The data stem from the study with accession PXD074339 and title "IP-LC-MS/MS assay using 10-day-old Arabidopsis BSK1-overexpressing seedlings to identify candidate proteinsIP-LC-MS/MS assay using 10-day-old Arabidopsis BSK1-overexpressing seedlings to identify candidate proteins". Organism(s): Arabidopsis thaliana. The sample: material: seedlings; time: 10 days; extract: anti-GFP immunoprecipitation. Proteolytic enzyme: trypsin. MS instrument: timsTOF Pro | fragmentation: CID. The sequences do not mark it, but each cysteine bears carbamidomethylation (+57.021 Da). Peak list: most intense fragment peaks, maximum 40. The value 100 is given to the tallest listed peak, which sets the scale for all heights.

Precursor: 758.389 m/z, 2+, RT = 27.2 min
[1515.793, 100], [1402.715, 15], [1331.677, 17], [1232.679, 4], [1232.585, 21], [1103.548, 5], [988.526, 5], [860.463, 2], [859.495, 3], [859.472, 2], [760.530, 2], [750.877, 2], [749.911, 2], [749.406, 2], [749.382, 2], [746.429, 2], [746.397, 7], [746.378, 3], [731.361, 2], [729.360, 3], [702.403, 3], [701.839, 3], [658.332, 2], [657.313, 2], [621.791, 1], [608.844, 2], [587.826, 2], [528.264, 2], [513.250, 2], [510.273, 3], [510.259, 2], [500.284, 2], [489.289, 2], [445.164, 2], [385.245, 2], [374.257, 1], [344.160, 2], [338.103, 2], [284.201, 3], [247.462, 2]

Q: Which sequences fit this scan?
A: LAVEDEIENERAK
ID confidence: 0.99
Could also be: nothing close

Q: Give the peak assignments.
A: 374.257 is y3 | 746.378 is y6 | 859.472 is y7 | 988.526 is y8 | 1103.548 is y9 | 1232.585 is y10 | 1331.677 is y11 | 1402.715 is y12 | 701.839 is y12++ | 284.201 is b3 | 528.264 is b5 | 657.313 is b6 | 729.360 is y6-NH3 | 510.259 is b5-H2O | 749.382 is parent-H2O++